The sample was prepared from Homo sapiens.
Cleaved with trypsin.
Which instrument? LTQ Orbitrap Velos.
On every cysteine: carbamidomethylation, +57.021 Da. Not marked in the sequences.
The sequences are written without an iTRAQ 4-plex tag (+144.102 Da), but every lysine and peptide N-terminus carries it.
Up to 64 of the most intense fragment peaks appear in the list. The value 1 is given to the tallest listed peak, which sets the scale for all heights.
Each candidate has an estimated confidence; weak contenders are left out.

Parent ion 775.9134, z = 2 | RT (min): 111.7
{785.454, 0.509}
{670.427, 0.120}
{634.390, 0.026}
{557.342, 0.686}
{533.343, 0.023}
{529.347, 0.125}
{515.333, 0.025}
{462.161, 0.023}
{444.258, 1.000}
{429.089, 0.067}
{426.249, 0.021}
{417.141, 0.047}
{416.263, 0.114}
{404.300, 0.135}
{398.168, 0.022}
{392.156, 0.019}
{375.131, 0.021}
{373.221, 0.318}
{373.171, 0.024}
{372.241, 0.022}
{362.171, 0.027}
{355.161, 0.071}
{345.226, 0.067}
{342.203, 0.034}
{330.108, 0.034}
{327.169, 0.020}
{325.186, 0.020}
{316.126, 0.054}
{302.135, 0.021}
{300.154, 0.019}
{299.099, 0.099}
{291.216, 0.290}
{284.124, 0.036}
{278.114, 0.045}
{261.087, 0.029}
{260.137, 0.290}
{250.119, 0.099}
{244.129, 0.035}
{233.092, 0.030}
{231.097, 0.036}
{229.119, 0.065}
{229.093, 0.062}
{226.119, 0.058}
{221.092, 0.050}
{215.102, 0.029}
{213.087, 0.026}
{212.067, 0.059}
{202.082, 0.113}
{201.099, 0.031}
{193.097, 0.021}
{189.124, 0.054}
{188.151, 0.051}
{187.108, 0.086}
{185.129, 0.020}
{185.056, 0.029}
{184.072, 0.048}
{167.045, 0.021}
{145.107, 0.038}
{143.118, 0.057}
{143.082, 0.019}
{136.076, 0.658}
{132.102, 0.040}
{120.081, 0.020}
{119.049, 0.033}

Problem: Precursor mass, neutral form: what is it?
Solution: 1549.812 Da = 2 × (m/z − 1.00728).

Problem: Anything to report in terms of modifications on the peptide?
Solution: Nope.

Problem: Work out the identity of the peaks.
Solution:
| m/z | ion |
|---|---|
| 132.102 | y1+ |
| 189.124 | y2+ |
| 260.137 | b1+ |
| 373.221 | b2+ |
| 444.258 | b3+ |
| 557.342 | b4+ |
| 670.427 | b5+ |
| 785.454 | b6+ |
| 426.249 | b3-H2O+ |
| 345.226 | a2+ |
| 416.263 | a3+ |
| 529.347 | a4+ |
| 184.072 | internal SN-H2O |
| 185.129 | internal LA |
| 187.108 | internal VS |
| 193.097 | internal YG-CO |
| 201.099 | internal NN-CO |
| 202.082 | internal SN |
| 215.102 | internal DV |
| 221.092 | internal YG |
| 229.093 | internal NN |
| 229.119 | internal LD |
| 250.119 | internal NY-CO |
| 278.114 | internal NY |
| 284.124 | internal DVS-H2O |
| 302.135 | internal DVS |
| 316.126 | internal SNN |
| 342.203 | internal LLD |
| 392.156 | internal NNY |
| 136.076 | Y immonium |

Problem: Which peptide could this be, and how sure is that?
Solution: DLALLDVSNNYGI (confidence 99%)

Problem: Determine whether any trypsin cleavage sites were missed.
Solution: No, none.